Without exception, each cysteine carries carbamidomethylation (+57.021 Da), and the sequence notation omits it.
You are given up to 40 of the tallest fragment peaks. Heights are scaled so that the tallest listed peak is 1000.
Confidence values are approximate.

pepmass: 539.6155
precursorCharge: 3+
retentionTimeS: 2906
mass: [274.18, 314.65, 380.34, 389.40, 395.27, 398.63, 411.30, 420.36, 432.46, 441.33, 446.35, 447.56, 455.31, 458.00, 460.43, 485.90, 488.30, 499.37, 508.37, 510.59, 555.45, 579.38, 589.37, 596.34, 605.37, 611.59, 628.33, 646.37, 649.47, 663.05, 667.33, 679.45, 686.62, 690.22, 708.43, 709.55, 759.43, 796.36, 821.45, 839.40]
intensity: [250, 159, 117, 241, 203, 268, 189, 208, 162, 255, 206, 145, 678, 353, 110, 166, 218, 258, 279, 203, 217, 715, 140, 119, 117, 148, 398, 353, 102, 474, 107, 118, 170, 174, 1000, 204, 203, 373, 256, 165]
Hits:
* GKGHTDAEIEAIFTK - 99%
PTMs: none
Error: +2.5 ppm
Measured neutral mass: 1615.825 Da
Stretches of unproven order: G1-H4, T5-D6, F13-K15
Annotated peaks: 380.34 (b4), 395.27 (y3), 398.63 (b8^2), 411.30 (y7^2), 446.35 (b9-H2O^2), 455.31 (b9^2), 508.37 (y4), 555.45 (b11^2), 579.38 (y5), 596.34 (b6), 667.33 (b7), 708.43 (y6), 709.55 (y6+i), 796.36 (b8), 821.45 (y7)

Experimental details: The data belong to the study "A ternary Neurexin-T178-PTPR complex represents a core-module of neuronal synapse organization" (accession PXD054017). Organisms in this study: Mus musculus and Rattus norvegicus. Experimental condition: material: brain membrane fraction; treatment: affinity purification with anti-NXPH3; method: Orbitrap Elite, CID top10. The proteins had been digested by trypsin. Acquired with CID fragmentation. Fragment masses are of low resolution, good to about 0.5 m/z.